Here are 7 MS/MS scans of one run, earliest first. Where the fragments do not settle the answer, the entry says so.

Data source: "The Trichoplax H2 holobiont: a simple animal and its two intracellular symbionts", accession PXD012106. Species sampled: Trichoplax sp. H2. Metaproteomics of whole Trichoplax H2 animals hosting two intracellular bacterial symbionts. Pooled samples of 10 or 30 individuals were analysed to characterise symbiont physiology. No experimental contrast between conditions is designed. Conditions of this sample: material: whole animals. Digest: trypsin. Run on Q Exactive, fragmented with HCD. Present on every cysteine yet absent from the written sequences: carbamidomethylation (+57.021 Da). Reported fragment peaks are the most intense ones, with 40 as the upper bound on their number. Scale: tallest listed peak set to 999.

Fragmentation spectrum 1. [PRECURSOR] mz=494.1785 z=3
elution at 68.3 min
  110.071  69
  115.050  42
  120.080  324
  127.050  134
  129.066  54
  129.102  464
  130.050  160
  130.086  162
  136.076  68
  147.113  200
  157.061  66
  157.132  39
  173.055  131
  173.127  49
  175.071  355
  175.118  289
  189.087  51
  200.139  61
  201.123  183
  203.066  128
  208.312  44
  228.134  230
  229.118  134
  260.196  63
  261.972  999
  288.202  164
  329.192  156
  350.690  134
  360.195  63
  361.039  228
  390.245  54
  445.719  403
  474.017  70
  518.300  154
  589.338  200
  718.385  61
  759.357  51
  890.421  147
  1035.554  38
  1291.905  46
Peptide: no confident match

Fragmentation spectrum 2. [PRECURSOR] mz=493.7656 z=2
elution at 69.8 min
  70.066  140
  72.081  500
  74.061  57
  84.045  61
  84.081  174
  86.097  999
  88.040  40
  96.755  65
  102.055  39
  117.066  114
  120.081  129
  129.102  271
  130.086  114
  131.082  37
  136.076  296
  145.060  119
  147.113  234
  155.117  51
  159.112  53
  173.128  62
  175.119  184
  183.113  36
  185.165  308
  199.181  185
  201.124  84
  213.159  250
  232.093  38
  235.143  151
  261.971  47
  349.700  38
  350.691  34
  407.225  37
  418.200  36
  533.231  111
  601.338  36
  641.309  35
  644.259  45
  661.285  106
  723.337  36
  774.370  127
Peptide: VLLQDNER
Estimated confidence: 85%
Error: -2.6 ppm
Bonds covered: 5 of 7
Explained peaks:
immonium V	72.081
immonium E-H2O	84.045
immonium L/I	86.097
immonium D	88.040
immonium E	102.055
y1+	175.119
a2+	185.165
b2+	213.159
y3+	418.200
y4+	533.231
y5-NH3+	644.259
y5+	661.285
y6+	774.370

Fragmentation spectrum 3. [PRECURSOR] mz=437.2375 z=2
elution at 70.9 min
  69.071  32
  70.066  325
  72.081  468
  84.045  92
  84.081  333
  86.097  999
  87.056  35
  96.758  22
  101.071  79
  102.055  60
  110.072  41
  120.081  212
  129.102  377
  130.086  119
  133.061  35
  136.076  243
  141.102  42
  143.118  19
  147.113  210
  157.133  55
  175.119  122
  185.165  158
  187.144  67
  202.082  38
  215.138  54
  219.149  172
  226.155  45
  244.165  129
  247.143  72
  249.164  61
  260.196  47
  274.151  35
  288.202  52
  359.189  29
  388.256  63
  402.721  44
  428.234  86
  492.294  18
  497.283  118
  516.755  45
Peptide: QDIEAGIK
Estimated confidence: 50%
Explained peaks:
immonium E-H2O	84.045
immonium K-NH3	84.081
immonium L/I	86.097
a1+	101.071
immonium E	102.055
y1-H2O+	129.102
y1-NH3+	130.086
y1+	147.113
y2+	260.196
y4+	388.256
parent-H2O++	428.234

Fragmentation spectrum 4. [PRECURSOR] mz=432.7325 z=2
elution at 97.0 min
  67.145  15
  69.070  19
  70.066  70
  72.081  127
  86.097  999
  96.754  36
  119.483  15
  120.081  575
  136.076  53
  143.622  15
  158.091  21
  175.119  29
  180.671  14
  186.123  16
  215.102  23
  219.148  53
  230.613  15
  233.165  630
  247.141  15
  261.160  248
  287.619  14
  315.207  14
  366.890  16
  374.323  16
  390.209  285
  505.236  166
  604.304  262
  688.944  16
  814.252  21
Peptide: LFVDGASR
Estimated confidence: 75%
Explained peaks:
immonium V	72.081
immonium L/I	86.097
immonium F	120.081
y1-NH3+	158.091
y1+	175.119
internal VD	215.102
a2+	233.165
b2+	261.160
y4+	390.209
y5+	505.236
y6+	604.304

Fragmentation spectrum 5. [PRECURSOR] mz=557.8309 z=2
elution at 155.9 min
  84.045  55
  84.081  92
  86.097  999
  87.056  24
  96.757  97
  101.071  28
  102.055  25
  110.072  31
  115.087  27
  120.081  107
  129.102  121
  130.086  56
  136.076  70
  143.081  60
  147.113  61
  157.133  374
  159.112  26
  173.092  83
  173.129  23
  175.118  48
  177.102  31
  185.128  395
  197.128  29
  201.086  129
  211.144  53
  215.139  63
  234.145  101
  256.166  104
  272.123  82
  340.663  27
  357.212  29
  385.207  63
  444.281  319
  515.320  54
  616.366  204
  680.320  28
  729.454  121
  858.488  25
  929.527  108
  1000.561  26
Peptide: IAAEITAPLSK picked at isotope +1
Estimated confidence: 90%
Bonds covered: 9 of 10
Explained peaks:
immonium E-H2O	84.045
immonium K-NH3	84.081
immonium L/I	86.097
immonium E	102.055
internal AA-CO	115.087
y1-H2O+	129.102
y1-NH3+	130.086
internal AA	143.081
y1+	147.113
a2+	157.133
internal TA	173.092
b2+	185.128
internal IT-H2O	197.128
internal AE	201.086
internal PL	211.144
internal IT	215.139
y2+	234.145
b3+	256.166
internal AAE	272.123
a4+	357.212
b4+	385.207
y4+	444.281
y5+	515.320
y6+	616.366
y7+	729.454
y8+	858.488
y9+	929.527
y10+	1000.561

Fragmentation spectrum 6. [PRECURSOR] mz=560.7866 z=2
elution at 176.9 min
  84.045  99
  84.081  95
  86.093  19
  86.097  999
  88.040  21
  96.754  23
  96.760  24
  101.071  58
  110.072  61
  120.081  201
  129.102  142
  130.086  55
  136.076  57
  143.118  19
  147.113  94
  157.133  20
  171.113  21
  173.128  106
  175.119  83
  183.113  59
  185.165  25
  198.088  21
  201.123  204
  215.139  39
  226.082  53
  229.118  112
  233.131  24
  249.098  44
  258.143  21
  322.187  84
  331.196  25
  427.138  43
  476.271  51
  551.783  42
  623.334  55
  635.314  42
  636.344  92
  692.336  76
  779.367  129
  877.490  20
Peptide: LDISGPTDFR
Estimated confidence: 85%
Error: +2.3 ppm
Bonds covered: 6 of 9
Explained peaks:
immonium L/I	86.097
immonium D	88.040
immonium F	120.081
y1+	175.119
a2+	201.123
b2+	229.118
internal ISG	258.143
y2+	322.187
parent-H2O++	551.783
y5+	635.314
y6+	692.336
y7+	779.367

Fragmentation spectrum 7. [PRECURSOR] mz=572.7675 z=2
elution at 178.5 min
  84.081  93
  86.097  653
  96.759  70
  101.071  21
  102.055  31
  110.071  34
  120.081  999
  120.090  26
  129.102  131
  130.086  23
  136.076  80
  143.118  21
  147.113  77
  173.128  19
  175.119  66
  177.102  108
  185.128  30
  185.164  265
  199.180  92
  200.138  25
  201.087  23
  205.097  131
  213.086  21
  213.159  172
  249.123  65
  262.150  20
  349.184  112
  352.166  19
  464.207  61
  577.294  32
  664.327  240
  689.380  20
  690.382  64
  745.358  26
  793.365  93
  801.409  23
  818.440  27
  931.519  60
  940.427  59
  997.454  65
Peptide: none found